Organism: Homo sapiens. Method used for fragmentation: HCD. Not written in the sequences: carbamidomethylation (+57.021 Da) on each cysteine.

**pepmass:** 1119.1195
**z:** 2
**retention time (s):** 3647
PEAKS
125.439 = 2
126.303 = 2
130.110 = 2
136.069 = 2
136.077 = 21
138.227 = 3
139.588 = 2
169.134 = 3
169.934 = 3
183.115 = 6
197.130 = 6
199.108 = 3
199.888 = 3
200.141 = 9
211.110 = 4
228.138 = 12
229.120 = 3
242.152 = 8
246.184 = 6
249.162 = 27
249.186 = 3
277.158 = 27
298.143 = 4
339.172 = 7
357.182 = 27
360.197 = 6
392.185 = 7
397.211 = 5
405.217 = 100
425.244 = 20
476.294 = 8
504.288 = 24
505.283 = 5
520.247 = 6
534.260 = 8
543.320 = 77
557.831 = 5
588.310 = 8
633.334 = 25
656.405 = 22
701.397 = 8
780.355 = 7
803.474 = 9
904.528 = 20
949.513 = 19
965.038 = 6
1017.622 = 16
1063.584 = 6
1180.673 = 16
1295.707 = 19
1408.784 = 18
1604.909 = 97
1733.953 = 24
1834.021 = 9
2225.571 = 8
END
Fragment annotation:
  405.217 b3
  1604.909 y14
  543.320 y5
  357.182 QVE internal
  277.158 b2
  249.162 a2
  633.334 b5
  504.288 b4
  1733.953 y15
  656.405 y6
  136.077 imm(Y)
  425.244 VEPV internal
  904.528 y8
  1295.707 y11
  1408.784 y12
  1180.673 y10
  228.138 QV internal
  803.474 y7
  200.141 QV-CO internal
  588.310 PVLDY internal
  476.294 a4
  701.397 PVLDYL internal
  242.152 IQ internal
  339.172 QVE-H2O internal
  392.185 LDY internal
  197.130 PV internal
  246.184 y2
  397.211 PAEV internal
  298.143 PAE internal
  211.110 VE-H2O internal
  169.134 PV-CO internal
  229.120 VE internal
Proposed sequence: YIQVEPVLDYLTFLPAEVK
Match confidence: 99%
Not ruled out: none
Mods: none; Elemental formula: C108H165N21O30; Calculated mass: 2236.2031 Da; Error: +9.5 ppm; Bonds covered: 12 of 18; Species: Homo sapiens; Residues the ladder does not order: Y1-I2, P6-V7, Y10-L11, P15-E17, V18-K19